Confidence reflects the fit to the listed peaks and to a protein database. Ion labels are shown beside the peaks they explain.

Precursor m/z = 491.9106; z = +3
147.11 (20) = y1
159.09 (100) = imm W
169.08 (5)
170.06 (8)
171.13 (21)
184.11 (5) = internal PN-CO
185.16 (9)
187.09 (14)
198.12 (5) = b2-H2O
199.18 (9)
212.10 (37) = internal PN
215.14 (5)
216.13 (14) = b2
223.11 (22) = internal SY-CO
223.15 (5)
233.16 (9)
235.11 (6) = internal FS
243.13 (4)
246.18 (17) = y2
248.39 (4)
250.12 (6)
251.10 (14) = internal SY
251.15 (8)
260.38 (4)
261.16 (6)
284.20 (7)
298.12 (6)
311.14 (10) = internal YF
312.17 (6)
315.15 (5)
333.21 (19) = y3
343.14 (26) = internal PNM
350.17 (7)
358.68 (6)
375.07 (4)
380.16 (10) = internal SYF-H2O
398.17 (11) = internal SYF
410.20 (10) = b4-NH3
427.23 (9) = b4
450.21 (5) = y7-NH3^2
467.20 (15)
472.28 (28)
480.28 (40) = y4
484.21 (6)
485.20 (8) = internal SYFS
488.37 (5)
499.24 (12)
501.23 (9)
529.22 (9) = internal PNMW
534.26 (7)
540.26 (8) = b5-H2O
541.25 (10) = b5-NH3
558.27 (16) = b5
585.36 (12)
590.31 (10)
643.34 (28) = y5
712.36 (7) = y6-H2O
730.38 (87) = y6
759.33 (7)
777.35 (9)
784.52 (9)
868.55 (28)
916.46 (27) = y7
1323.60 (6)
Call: SKPNMWSYFSVK - 99%
Mods: none
Calculated monoisotopic mass: 1472.7122 Da
Mass error: -1.5 ppm
Cleavages seen: 9 of 11
Residues whose order the peaks leave open: S1-K2, P3-N4

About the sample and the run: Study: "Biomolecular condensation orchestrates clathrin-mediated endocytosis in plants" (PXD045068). Source organism: Arabidopsis thaliana. Sample details: strain: PSB-D; material: cell suspension culture. Proteolysis: trypsin. Acquired on Q Exactive.